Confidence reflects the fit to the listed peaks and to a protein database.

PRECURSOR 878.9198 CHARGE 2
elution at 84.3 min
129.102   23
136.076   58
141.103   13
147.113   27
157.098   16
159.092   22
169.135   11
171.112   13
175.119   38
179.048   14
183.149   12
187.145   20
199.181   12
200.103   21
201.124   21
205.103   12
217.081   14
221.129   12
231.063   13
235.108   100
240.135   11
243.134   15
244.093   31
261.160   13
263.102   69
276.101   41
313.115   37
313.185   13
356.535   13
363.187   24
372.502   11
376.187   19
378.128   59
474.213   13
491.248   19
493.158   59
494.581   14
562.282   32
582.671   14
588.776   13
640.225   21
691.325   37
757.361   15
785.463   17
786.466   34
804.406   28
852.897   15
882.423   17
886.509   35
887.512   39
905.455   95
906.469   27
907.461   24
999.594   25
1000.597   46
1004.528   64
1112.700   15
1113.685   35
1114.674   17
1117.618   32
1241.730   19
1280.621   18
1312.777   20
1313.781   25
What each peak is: y1 = 147.113 | y3 = 363.187 | y4 = 491.248 | y5 = 562.282 | y6 = 691.325 | y7 = 804.406 | y8 = 905.455 | y9 = 1004.528 | y10 = 1117.618 | b2 = 263.102 | b3 = 378.128 | b4 = 493.158 | b5 = 640.225 | y1-H2O = 129.102 | y4-NH3 = 474.213 | a2 = 235.108 | int DFL = 376.187
Peptide matches:
1) DFDDFLVTLEAQSEK - 99%
Mods: none; Chemical formula: C78H117N17O29; Monoisotopic mass: 1755.8203 Da; Explained intensity: 42%; Precursor neutral mass: 1755.825 Da

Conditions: Proteolysis was carried out with trypsin. Peptides were fragmented with HCD.